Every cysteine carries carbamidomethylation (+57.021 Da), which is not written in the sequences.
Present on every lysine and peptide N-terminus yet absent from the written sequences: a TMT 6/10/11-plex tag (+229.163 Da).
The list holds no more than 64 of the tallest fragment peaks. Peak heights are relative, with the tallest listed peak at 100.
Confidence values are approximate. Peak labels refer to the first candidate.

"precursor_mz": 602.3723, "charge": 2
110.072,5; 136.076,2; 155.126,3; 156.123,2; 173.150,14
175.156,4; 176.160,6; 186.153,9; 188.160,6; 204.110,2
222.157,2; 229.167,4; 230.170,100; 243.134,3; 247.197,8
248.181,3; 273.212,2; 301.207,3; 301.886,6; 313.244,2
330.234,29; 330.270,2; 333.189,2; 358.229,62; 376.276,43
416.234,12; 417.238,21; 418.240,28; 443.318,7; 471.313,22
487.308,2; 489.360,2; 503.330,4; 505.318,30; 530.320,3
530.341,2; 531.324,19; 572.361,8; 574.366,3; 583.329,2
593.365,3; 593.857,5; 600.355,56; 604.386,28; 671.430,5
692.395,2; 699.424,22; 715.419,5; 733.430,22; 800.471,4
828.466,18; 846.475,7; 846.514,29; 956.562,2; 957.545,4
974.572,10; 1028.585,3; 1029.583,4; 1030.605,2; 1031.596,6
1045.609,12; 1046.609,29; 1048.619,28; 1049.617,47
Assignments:
  376.276 y1
  505.318 y2
  604.386 y3
  600.355 b4
  699.424 b5
  828.466 b6
  487.308 y2-H2O
  715.419 y5-NH3
  572.361 a4
  671.430 a5
  800.471 a6
  593.365 parent-H2O(2+)
  593.857 parent-NH3(2+)
  230.170 intact tag
Assignment: ELGAVEK, tentative

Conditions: Sample species: Mus musculus. Hearts lysed with or without subcellular fractionation, reduced (TCEP), alkylated (CAM), methanol/chloroform precipitated, trypsin digested, TMT 10-plex labelled (adult) or label-free (e9.5), StageTip or high-pH reversed-phase fractionated into 10 fractions, LC-MS/MS on Q Exactive HF. Experimental condition: material: heart; mixed conditions: sexes and strains or genotypes in one TMT set; fraction: 3. The proteins underwent trypsin digestion. Spectra were recorded on Q Exactive HF using HCD fragmentation.